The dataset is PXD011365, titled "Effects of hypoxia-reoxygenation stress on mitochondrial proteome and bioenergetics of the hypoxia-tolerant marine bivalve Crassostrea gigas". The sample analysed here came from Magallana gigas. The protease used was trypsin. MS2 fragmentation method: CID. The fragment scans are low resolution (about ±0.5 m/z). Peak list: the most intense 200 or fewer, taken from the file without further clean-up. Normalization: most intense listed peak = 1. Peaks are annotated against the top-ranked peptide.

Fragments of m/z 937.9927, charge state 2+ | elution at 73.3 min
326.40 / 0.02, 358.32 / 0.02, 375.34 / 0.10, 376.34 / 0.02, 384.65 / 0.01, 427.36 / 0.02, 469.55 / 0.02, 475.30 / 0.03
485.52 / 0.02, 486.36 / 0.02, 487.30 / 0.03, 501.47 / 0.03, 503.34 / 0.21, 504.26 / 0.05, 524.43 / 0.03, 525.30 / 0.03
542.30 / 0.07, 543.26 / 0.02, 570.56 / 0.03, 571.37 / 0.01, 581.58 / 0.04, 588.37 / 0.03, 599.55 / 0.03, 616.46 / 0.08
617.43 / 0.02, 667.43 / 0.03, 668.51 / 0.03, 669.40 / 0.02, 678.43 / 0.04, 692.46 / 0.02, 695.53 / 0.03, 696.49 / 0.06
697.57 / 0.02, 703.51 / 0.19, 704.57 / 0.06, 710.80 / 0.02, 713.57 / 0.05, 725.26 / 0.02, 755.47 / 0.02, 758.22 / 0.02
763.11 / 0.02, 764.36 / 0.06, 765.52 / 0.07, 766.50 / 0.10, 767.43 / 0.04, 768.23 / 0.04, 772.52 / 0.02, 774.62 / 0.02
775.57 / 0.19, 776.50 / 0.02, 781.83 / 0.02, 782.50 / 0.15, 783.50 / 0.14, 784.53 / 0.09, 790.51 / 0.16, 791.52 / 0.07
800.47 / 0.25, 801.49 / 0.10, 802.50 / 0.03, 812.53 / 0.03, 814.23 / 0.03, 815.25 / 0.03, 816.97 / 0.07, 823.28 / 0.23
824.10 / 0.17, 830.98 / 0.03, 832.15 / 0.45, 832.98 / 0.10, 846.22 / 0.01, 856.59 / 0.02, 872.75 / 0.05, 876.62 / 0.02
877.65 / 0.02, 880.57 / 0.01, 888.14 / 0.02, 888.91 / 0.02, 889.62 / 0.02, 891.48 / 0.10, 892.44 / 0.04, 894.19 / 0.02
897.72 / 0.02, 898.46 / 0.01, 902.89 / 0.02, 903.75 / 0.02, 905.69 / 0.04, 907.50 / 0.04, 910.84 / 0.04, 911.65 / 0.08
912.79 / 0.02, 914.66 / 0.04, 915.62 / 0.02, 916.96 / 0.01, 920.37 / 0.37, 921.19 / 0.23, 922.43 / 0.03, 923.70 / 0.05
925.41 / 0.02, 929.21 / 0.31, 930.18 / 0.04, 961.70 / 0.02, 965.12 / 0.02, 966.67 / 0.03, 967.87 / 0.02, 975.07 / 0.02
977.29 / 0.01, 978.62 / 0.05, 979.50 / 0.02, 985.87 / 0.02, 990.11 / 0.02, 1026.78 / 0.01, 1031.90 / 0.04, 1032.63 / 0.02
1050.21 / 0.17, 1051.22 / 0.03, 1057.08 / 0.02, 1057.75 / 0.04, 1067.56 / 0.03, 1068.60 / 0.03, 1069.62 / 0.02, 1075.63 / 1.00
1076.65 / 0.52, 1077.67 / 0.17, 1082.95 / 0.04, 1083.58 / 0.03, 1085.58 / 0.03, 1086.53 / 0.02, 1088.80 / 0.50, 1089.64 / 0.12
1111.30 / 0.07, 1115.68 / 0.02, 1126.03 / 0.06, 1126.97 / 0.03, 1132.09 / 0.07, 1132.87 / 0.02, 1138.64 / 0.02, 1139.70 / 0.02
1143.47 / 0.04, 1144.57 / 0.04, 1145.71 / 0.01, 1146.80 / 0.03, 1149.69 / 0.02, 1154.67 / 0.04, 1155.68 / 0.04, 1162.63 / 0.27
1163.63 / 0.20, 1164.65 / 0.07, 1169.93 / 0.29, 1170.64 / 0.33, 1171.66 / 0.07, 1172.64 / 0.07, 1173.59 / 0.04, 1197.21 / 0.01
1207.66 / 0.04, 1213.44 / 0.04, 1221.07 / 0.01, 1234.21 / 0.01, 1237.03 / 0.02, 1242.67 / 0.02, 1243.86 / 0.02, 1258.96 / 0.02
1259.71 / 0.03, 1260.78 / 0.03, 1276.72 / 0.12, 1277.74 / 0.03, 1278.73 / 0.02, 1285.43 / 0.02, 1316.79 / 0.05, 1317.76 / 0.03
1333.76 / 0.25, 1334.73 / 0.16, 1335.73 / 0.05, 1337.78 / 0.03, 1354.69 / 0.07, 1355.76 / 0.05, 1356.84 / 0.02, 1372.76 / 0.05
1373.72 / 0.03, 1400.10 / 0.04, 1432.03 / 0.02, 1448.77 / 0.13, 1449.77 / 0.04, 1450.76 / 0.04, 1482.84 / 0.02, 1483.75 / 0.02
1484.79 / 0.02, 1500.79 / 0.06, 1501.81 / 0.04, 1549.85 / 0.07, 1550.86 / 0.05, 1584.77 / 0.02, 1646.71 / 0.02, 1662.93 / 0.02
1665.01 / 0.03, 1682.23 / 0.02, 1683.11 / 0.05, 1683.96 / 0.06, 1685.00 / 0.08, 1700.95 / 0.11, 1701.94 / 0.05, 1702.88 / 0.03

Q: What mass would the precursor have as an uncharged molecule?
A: By the relation M = (m/z − 1.00728) × 2, M is 1873.971 Da.

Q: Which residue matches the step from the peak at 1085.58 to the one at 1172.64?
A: Subtraction gives 87.06, which matches the residue mass of serine (S) (87.03).

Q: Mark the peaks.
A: 375.34: y3, 503.34: y4, 616.46: y5, 703.51: y6, 790.51: y7, 891.48: y8, 978.62: y9, 1075.63: y10, 1162.63: y11, 1276.72: y12, 1333.76: y13, 1448.77: y14, 1549.85: y15, 775.57: y15²⁺, 1662.93: y16, 832.15: y16²⁺, 427.36: b4, 542.30: b5, 713.57: b7, 800.47: b8, 1085.58: b11, 1172.64: b12, 1372.76: b14, 1500.79: b15, 1700.95: b17, 766.50: y15-H2O²⁺, 524.43: b5-H2O, 696.49: b7-NH3, 782.50: b8-H2O, 1067.56: b11-H2O, 1154.67: b12-H2O, 1242.67: b13-NH3, 1354.69: b14-H2O, 1683.96: b17-NH3, 929.21: prec-H2O²⁺, 376.34: y3 13C, 504.26: y4 13C, 543.26: b5 13C, 617.43: y5 13C, 697.57: b7-NH3 13C, 704.57: y6 13C, 791.52: y7 13C, 801.49: b8 13C, 892.44: y8 13C, 979.50: y9 13C, 1076.65: y10 13C, 1086.53: b11 13C, 1163.63: y11 13C, 1173.59: b12 13C, 1243.86: b13-NH3 13C, 1277.74: y12 13C, 1334.73: y13 13C, 1373.72: b14 13C, 1449.77: y14 13C, 1501.81: b15 13C, 1550.86: y15 13C, 1685.00: b17-NH3 13C, 1701.94: b17 13C

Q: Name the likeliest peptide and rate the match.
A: LVLTDGNSPSTSSIQTVR [confident, 99%]

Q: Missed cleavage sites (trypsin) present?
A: It has none.